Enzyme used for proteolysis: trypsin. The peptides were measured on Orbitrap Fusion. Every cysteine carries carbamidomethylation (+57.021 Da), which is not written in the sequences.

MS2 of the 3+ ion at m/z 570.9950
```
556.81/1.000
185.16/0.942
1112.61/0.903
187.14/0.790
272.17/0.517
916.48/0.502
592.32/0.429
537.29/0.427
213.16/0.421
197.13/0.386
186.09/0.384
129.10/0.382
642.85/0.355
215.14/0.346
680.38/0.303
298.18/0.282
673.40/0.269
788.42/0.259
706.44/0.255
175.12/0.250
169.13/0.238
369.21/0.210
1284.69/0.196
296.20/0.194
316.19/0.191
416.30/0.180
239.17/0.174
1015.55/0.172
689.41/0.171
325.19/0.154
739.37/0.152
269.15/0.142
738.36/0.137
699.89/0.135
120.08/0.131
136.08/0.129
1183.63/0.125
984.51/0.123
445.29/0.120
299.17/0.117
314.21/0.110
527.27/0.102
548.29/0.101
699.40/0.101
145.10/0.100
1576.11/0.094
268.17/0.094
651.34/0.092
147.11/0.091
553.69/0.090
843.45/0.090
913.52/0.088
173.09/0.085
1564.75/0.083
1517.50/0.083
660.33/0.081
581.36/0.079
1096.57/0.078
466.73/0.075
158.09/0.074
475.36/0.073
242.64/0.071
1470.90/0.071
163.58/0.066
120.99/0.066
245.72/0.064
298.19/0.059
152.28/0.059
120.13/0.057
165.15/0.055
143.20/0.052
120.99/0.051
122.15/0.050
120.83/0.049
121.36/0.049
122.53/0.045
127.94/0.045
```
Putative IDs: {"VLTITAPVQDQELRK": 0.99}
Modifications: none
Chemical formula: C75H131N21O24
Theoretical neutral mass: 1709.9676 Da
Precursor mass error: -2.6 ppm
Backbone bonds with an ion: 11 of 14
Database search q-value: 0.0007
Neutral mass: 1709.963 Da
Peaks accounted for: 147.11 y1, 416.30 y3, 673.40 y5, 788.42 y6, 916.48 y7, 1015.55 y8, 1112.61 y9, 556.81 y9^2+, 1183.63 y10, 592.32 y10^2+, 1284.69 y11, 642.85 y11^2+, 699.40 y12^2+, 213.16 b2, 314.21 b3, 129.10 y1-H2O, 548.29 y9-NH3^2+, 296.20 b3-H2O, 581.36 b6-H2O, 185.16 a2, 145.10 internal TA-CO, 169.13 internal PV-CO, 173.09 internal TA, 187.14 internal LT-CO, 197.13 internal PV, 215.14 internal LT, 268.17 internal APV, 298.18 internal TIT-H2O, 316.19 internal TIT, 325.19 internal PVQ, 369.21 internal TAPV, 699.89 y12^2+ iso1